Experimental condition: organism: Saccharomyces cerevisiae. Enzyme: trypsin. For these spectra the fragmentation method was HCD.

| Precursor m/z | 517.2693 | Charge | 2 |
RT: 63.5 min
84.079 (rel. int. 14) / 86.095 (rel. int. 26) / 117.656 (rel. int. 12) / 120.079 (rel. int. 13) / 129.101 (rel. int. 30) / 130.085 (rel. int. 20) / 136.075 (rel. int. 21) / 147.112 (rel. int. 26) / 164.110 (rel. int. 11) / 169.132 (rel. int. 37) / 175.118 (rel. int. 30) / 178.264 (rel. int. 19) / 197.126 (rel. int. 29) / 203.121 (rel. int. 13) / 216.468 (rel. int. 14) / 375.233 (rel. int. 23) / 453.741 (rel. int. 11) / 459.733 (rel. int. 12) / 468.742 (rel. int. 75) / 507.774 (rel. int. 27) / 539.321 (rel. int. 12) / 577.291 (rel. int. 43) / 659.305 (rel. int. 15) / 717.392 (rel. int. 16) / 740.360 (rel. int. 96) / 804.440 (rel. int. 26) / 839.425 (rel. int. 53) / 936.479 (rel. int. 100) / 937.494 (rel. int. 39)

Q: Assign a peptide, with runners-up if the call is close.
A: PPVYSDISR
Conf.: 0.99

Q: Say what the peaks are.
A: Imm-L/I 86.095; Imm-Y 136.075; internal-PV-CO 169.132; y1+ 175.118; internal-PV 197.126; y3+ 375.233; y8-H2O++ 459.733; y8++ 468.742; y5+ 577.291; b6+ 659.305; y6+ 740.360; y7+ 839.425; y8+ 936.479

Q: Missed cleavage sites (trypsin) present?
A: Missed cleavages: none.